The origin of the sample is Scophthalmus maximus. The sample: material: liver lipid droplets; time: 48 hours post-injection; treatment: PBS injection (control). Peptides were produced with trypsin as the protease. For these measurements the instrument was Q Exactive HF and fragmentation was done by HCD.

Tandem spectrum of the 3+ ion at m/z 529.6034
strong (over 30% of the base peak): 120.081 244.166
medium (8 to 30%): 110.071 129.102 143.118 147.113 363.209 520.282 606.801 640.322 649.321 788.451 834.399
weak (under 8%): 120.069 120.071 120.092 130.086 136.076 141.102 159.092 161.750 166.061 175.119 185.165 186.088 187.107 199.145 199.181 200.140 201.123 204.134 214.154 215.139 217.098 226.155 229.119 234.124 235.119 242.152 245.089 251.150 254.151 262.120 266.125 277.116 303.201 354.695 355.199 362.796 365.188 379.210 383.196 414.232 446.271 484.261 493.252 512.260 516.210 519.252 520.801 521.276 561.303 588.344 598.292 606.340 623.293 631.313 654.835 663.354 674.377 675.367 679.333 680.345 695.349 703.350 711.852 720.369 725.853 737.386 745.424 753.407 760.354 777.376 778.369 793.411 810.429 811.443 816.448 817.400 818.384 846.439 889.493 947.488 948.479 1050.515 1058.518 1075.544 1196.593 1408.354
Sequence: FNLHQLGQEFEPK 99%
Calculated monoisotopic mass: 1585.7889 Da; Mass error: -0.3 ppm; Protein: Glyoxalase domain-containing protein 5 (F2P81_007692, A0A2U9C6P3); Location: 84-96; Taxon: Scophthalmus maximus; Precursor neutral mass: 1585.788 Da
Peak assignments:
H immonium: 110.071
F immonium: 120.081
y1-H2O: 129.102
y1-NH3: 130.086
y1: 147.113
GQ internal: 186.088
y3(2+): 187.107
QL-CO internal: 214.154
y2-H2O: 226.155
a2: 234.124
QL internal: 242.152
y2: 244.166
b2-NH3: 245.089
LH internal: 251.150
b2: 262.120
HQ internal: 266.125
y3-H2O: 355.199
LHQ internal: 379.210
NLHQ internal: 493.252
b4: 512.260
y4: 520.282
y10-NH3(2+): 598.292
y10(2+): 606.801
b5-NH3: 623.293
y5-H2O: 631.313
b5: 640.322
y5: 649.321
y11-NH3(2+): 654.835
y11(2+): 663.354
b12-H2O(2+): 711.852
y12(2+): 720.369
b6: 753.407
y6-NH3: 760.354
y6: 777.376
b7-NH3: 793.411
b7: 810.429
y7: 834.399
y8: 947.488
b9-NH3: 1050.515
y9-NH3: 1058.518
y9: 1075.544
b10-H2O: 1196.593